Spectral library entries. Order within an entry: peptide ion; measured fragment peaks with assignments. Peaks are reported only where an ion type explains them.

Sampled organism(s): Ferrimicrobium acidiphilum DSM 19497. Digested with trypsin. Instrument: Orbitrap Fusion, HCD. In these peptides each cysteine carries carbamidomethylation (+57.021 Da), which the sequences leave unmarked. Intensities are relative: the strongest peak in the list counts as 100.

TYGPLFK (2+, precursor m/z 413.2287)
120.08	2	imm. F
127.09	2	int. GP-CO
129.10	3	y1-H2O
130.09	2	y1-NH3
136.08	12	imm. Y
147.11	5	y1
155.08	4	int. GP
183.15	3	int. PL-CO
193.10	5	int. YG-CO
211.14	3	int. PL
221.09	2	int. YG
237.12	100	a2
252.66	1	y4++
265.12	8	b2
268.17	13	int. GPL
276.17	3	y2-H2O
294.18	24	y2
304.13	2	b3-H2O
362.71	2	y6++
404.22	4	prec-H2O++
407.26	3	y3
415.24	6	int. GPLF
504.32	9	y4
561.34	82	y5
724.40	20	y6
Certainty: 99%

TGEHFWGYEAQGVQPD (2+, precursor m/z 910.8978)
200.10	6	int. AQ
231.10	100	y2
285.16	9	int. QGV
341.15	16	y3-H2O
342.13	12	y3-NH3
359.16	8	y3
413.22	4	int. QGVQ
554.23	9	b9++
572.25	15	b5
589.75	7	b10++
653.78	9	b11++
673.28	9	b12-H2O++
682.29	28	b12++
758.33	22	b6
815.34	10	b7
978.41	23	b8
1107.46	38	b9
1178.49	34	b10
1288.55	5	b11-H2O
1306.56	31	b11
1363.57	39	b12
1434.65	10	a13
1445.63	8	b13-NH3
1462.64	44	b13
1590.70	56	b14
Certainty: 99%